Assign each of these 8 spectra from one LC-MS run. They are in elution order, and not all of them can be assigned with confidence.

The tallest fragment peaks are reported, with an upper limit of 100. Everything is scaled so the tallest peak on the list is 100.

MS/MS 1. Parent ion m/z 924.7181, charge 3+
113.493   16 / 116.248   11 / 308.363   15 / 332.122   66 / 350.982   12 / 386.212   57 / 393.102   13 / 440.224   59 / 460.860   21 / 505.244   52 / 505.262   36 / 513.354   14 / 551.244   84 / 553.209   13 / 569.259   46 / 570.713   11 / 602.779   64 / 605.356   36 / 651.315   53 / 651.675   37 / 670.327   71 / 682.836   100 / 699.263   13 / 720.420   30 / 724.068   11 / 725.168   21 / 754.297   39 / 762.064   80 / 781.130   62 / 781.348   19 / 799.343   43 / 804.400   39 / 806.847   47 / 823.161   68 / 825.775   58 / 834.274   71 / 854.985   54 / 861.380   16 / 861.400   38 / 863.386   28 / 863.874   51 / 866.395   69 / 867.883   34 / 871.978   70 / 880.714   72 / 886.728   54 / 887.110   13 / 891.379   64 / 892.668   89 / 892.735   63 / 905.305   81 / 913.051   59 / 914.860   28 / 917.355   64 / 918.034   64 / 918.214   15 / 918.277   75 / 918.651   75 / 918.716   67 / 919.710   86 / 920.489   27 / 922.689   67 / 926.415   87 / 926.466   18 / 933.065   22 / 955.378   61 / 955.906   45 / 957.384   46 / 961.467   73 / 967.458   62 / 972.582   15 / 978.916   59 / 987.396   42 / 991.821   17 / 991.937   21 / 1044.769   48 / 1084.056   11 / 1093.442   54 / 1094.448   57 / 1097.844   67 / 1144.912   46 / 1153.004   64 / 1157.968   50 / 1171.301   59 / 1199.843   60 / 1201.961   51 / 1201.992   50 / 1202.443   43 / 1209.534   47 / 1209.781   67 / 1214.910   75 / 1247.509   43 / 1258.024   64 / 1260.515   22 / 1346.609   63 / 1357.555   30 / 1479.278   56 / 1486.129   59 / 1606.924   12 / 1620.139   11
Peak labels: y(5) (605.36) | y(12)++ (651.32) | y(16)++ (866.40) | y(23)++ (1258.02) | y(7)-NH3 (804.40) | b(5)-H3PO4 (569.26) | b(7)-H3PO4 (799.34) | parent-H2O+++ (918.72)
Ranking:
#1 EQLS(+79.97)ETEGSGEDEPGNDPSETTQKK | 55%
#2 EQLSET(+79.97)EGSGEDEPGNDPSETTQKK | 20%
#3 EQLSETEGS(+79.97)GEDEPGNDPSETTQKK | 10%
Species: Homo sapiens

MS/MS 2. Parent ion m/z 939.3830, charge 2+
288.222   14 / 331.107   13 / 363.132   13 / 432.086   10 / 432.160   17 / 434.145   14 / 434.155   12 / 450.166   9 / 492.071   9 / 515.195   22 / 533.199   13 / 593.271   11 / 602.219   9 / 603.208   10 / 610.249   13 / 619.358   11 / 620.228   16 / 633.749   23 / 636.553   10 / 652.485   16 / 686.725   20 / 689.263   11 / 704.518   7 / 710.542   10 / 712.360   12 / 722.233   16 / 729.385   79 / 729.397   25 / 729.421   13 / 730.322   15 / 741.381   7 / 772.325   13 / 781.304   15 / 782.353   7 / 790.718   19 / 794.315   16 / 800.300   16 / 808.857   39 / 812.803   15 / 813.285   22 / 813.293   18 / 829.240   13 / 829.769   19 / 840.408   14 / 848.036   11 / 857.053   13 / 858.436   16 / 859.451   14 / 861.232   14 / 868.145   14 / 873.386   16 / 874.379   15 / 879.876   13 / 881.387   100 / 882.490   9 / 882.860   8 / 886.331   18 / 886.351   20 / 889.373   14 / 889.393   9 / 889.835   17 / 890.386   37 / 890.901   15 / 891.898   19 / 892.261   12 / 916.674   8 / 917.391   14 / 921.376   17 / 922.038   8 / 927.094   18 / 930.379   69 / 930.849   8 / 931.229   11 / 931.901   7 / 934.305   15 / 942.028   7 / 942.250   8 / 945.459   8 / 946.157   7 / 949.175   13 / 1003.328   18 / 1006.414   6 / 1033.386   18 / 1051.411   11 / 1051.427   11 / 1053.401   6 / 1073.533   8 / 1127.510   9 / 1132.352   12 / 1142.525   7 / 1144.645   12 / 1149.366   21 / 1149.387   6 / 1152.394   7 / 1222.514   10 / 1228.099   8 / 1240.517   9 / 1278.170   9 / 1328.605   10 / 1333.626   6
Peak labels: y(6) (729.39) | y(7) +E (858.44) | y(8) +S (945.46) | y(9) +Q (1073.53) | y(10) +S(+79.97) (1240.52) | y(14)++ (808.86) | b(4) (450.17) | b(10) (1149.39) | y(6)-NH3 (712.36) | y(7)-H2O (840.41) | y(10)-H3PO4 (1142.53) | y(10)-H2O (1222.51) | b(3)-H2O (331.11) | b(4)-H2O (432.16) | b(5)-H2O (533.20) | b(6)-H2O (620.23) | b(10)-H3PO4 (1051.41) | b(10)-NH3 (1132.35) | parent-H3PO4++ (890.39) | parent-H2O++ (930.38)
Ranking:
#1 C(+57.02)TSTTSS(+79.97)QSEPSEQLR | 80%

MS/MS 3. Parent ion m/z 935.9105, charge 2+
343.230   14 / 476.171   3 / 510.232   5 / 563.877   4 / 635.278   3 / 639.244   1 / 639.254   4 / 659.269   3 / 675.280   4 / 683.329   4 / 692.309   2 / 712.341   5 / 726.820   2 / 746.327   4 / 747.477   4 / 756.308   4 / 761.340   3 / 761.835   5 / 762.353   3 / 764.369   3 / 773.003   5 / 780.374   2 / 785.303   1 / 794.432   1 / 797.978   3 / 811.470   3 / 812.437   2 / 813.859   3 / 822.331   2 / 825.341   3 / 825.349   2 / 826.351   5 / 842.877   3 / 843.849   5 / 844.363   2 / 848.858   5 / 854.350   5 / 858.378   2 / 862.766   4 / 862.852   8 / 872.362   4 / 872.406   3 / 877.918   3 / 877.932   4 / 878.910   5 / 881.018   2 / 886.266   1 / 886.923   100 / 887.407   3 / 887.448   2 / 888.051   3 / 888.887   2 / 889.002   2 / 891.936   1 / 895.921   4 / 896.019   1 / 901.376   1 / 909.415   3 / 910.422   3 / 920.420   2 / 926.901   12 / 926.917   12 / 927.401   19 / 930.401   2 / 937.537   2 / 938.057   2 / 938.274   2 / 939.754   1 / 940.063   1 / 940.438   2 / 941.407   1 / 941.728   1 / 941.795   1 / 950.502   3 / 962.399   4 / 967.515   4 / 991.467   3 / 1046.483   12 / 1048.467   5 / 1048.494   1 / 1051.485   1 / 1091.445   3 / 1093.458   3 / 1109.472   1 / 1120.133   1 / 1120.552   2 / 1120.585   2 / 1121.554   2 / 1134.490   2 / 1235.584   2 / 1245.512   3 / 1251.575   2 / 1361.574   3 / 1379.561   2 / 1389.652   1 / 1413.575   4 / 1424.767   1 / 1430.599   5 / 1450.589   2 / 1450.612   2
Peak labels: y(3) +PVK (343.23) | y(4) +S(+79.97) (510.23) | y(6) +NR (780.37) | y(7) +E (909.42) | y(8) +H (1046.48) | y(11)++ +MGD (675.28) | y(12) +T (1450.61) | y(13)++ +A (761.34) | b(8) (825.34) | b(9) +H (962.40) | b(10) +E (1091.45) | b(12) +NR (1361.57) | b(15)++ +S(+79.97)PV (862.85) | y(6)-H2O (762.35) | y(10)-H3PO4 (1120.55) | y(11)-H3PO4 (1251.58) | y(13)-H3PO4++ (712.34) | b(6)-H2O (635.28) | b(7)-H2O (692.31) | b(13)-H3PO4 (1430.60) | b(15)-H3PO4++ (813.86) | b(15)-NH3++ (854.35) | parent-H3PO4++ (886.92) | parent-H2O++ (926.90) | parent-NH3++ (927.40) | y(13)++ isotope (761.84) | y(7) isotope (910.42) | y(10)-H3PO4 isotope (1121.55)
Ranking:
#1 SVYATMGDHENRS(+79.97)PVK | 99%
Monoisotopic mass: 1869.8081 Da; Species: Homo sapiens

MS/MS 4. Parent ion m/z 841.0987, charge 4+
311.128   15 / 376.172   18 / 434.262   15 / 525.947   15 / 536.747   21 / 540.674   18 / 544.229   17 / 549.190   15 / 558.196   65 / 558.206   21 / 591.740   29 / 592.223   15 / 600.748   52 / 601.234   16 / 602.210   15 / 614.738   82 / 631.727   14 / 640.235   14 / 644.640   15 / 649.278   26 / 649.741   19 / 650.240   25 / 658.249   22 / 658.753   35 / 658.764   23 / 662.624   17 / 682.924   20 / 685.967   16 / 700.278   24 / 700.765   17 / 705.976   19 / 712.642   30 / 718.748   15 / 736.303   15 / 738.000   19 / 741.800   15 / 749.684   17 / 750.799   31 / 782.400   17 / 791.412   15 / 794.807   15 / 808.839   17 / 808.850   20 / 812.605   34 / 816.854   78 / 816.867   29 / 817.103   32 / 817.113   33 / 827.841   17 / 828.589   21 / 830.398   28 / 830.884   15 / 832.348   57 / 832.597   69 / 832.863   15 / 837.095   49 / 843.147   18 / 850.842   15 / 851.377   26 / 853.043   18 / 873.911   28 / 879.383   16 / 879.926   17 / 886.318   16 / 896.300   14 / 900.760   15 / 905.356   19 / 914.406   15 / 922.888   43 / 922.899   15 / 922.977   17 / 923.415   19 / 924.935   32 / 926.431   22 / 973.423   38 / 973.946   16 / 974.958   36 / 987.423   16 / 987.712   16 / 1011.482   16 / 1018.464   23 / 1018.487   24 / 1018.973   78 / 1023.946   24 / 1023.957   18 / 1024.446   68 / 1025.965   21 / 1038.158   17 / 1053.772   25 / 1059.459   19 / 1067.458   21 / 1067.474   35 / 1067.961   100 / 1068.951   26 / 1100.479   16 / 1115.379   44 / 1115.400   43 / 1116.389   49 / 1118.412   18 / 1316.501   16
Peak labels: y(4) (434.26) | y(9)++ (536.75) | y(15)++ (879.38) | y(16)++ +S (922.90) | y(17)++ +T (973.42) | y(17)+++ (649.28) | y(18)++ +T (1023.95) | y(19)++ +S (1067.46) | y(20)+++ +I (749.68) | y(28)+++ (1053.77) | b(8) (886.32) | b(10) +DN (1115.38) | b(10)++ (558.20) | b(11)++ +I (614.74) | b(12)++ +S (658.25) | y(15)-H3PO4++ (830.40) | y(16)-H3PO4++ (873.91) | y(18)-H3PO4++ (974.96) | y(19)-H3PO4++ (1018.46) | b(10)-H2O++ (549.19) | b(12)-NH3++ (649.74) | b(13)-NH3++ (700.28) | b(14)-NH3++ (750.80) | FS(+79.97)SR internal (558.21) | b(12)-NH3++ isotope (650.24) | b(12)++ isotope (658.75) | b(10) isotope (1116.39)
Ranking:
#1 DSTSQHDDDNISTTSGFS(+79.97)SRAS(+79.97)DKDITVSK | 25%
#2 DSTSQHDDDNISTTSGFS(+79.97)S(+79.97)RASDKDITVSK | 25%
#3 DSTSQHDDDNISTTSGFSS(+79.97)RAS(+79.97)DKDITVSK | 20%

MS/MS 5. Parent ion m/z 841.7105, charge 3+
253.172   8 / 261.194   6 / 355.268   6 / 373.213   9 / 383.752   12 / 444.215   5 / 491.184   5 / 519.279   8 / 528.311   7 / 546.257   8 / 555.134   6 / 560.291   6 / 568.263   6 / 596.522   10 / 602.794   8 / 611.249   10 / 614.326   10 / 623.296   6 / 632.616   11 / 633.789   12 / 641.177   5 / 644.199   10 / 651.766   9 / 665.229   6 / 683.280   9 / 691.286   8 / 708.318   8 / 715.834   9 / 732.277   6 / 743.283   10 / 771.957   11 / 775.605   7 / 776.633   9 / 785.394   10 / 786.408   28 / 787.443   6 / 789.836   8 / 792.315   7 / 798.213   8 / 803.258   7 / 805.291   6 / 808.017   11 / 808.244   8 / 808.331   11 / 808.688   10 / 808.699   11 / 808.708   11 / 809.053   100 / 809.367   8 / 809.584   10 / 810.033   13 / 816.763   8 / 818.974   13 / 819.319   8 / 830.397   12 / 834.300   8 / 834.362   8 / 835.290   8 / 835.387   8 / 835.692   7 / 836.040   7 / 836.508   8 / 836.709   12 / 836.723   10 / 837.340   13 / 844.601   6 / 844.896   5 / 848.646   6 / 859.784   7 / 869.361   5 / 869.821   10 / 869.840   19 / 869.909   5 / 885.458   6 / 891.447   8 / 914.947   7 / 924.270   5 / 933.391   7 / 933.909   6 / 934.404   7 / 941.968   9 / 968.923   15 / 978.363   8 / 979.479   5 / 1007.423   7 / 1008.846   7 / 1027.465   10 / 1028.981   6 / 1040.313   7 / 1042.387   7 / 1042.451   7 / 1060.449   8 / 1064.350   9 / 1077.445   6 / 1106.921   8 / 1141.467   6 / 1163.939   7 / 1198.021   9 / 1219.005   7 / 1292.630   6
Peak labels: y(3) +PTR (373.21) | y(5) +AS(+79.97) (611.25) | y(6) +P (708.32) | y(10)++ (568.26) | y(11)++ +S(+79.97) (651.77) | y(16)++ (933.39) | y(17)++ +A (968.92) | y(20)++ +EES (1141.47) | y(21)++ +L (1198.02) | y(6)-NH3 (691.29) | y(8)-NH3 (934.40) | y(10)-H3PO4++ (519.28) | b(10)-NH3++ (546.26) | b(11)-NH3++ (602.79) | parent-H3PO4+++ (809.05) | parent-H2O+++ (835.69) | parent-NH3+++ (836.04)
Ranking:
#1 KLEESASFESLS(+79.97)PSSRPAS(+79.97)PTR | 65%
#2 KLEESASFESLS(+79.97)PSS(+79.97)RPASPTR | 5%
#3 KLEESASFESLS(+79.97)PS(+79.97)SRPASPTR | 5%

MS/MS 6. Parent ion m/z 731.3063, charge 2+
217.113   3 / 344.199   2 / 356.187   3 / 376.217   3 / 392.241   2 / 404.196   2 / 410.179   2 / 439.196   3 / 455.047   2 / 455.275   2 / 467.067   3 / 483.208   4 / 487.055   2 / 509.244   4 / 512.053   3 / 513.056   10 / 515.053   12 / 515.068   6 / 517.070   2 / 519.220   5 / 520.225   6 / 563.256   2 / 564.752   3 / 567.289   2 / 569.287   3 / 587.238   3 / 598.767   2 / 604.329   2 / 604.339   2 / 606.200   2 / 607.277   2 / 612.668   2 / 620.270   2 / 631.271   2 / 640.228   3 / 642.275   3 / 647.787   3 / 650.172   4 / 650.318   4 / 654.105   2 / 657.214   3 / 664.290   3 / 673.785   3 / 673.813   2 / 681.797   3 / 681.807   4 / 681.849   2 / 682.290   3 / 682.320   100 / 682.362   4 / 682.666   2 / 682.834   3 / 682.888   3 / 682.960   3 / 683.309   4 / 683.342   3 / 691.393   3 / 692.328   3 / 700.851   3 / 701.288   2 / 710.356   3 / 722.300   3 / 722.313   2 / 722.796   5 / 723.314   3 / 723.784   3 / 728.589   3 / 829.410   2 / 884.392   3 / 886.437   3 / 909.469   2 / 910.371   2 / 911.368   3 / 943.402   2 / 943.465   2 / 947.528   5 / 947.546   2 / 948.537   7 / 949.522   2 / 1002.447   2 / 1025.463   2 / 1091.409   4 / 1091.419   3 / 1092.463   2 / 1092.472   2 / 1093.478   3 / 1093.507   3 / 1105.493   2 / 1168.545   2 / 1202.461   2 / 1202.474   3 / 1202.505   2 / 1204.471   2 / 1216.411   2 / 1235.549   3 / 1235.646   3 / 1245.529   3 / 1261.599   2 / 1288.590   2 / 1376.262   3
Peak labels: y(7) (943.40) | y(10) +GSD (1202.47) | b(4) (404.20) | b(5) +D (519.22) | b(8) +EFD (910.37) | y(11)-H3PO4 (1235.55) | b(10)-H3PO4 (1092.46) | parent-H3PO4++ (682.32) | parent-H2O++ (722.30) | parent-NH3++ (722.80)
Ranking:
#1 KMGSDEFDIS(+79.97)PR | 99%
Monoisotopic mass: 1460.6007 Da; Species: Homo sapiens

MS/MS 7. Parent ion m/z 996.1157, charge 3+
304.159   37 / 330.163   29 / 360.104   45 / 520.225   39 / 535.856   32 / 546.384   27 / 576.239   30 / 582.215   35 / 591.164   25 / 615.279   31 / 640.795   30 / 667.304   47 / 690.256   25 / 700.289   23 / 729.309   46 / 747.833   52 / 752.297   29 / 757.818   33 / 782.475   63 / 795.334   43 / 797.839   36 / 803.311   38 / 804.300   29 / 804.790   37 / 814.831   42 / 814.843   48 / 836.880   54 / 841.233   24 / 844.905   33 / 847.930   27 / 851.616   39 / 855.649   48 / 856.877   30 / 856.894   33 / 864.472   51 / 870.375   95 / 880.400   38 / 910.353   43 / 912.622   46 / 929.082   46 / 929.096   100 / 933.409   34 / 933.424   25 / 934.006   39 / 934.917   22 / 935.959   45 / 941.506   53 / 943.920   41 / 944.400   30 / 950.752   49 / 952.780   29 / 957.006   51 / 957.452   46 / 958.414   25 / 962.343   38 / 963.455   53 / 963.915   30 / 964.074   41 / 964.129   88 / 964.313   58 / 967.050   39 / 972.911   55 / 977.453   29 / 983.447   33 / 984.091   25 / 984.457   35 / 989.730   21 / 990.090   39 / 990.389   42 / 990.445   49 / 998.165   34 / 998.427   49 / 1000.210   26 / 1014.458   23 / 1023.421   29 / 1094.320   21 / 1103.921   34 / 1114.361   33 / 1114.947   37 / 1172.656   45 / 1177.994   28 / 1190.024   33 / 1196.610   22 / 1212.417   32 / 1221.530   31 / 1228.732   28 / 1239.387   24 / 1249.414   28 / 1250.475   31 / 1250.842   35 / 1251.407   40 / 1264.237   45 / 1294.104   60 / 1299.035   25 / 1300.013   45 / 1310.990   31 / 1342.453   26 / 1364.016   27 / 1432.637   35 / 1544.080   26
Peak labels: none made
Ranking: unknown

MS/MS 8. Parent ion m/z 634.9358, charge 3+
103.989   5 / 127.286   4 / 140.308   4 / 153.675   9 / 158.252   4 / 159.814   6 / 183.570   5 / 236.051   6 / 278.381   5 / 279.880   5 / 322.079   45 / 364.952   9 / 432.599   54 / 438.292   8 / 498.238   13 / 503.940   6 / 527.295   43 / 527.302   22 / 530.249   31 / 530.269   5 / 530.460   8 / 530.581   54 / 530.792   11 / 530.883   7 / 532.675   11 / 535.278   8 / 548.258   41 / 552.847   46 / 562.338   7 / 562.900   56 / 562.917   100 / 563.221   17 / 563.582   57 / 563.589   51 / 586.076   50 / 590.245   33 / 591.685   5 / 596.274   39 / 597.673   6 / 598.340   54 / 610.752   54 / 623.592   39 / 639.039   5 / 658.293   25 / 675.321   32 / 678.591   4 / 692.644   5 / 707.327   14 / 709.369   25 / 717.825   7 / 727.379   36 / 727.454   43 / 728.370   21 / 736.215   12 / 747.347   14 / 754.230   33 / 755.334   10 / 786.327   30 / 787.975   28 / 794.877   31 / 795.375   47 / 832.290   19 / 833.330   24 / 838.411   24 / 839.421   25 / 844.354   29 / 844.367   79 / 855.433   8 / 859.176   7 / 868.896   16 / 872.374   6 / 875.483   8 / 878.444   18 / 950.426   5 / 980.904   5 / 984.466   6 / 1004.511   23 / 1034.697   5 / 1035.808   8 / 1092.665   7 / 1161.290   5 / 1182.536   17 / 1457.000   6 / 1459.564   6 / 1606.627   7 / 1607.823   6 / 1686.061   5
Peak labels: y(5) (527.30) | y(6) +A (598.34) | y(7) +E (727.38) | y(8) +Q (855.43) | b(7) (754.23) | y(7)-H2O (709.37) | y(8)-NH3 (838.41) | y(14)-H2O++ (786.33) | y(15)-H3PO4++ (794.88) | b(7)-H2O (736.22) | y(15)-H3PO4++ isotope (795.38) | y(8)-NH3 isotope (839.42)
Ranking:
#1 ESPGS(+79.97)SEFFQEAVSHGK | 45%
#2 ESPGSS(+79.97)EFFQEAVSHGK | 25%
#3 ES(+79.97)PGSSEFFQEAVSHGK | 20%
Species: Homo sapiens

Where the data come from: Biological source: Homo sapiens. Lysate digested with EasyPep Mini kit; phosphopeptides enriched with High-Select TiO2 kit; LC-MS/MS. Recorded for this sample: strain: HEK293T; material: cell lysate; extract: TiO2 phosphopeptide enrichment; genotype: GFP only (control). Proteolytic enzyme: trypsin.